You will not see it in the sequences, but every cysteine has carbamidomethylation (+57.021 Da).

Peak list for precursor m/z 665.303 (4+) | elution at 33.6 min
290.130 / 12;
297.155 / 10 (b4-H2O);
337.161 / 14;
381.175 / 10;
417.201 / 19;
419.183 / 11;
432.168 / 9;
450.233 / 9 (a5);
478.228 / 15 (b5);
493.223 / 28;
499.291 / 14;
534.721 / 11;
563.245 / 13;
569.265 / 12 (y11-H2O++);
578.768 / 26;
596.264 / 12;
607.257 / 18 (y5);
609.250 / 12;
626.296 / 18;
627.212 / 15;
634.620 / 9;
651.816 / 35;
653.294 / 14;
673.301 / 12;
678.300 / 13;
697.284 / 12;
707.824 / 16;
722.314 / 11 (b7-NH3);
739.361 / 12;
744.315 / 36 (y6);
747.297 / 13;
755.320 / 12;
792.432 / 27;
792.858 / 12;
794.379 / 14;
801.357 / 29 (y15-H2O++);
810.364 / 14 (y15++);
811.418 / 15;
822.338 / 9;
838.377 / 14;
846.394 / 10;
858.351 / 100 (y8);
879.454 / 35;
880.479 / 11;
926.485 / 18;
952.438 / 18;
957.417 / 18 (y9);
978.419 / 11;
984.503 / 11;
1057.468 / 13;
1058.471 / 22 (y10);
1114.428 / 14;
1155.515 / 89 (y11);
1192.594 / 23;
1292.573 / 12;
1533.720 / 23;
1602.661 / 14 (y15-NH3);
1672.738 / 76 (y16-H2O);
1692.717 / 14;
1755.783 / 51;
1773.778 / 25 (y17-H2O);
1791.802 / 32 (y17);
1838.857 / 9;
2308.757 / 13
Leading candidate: LGGSYFNQTASTEFPTVGGHDAMDR
How sure: probable
Theoretical neutral mass: 2657.1816 Da
Protein: Outer membrane protein beta-barrel domain-containing protein (BKM63_07515, A0A1J7CAI1)
Position in protein: 32-56
Observed mass: 2657.183 Da
Order not shown by the fragments: L1-Y5, F6-Q8, T9-A10, S11-F14, D21-R25

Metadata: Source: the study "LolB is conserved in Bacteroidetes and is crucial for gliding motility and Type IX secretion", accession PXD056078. Organism: Flavobacterium johnsoniae. Protease for the digest: trypsin. Instrument for these spectra: timsTOF Pro.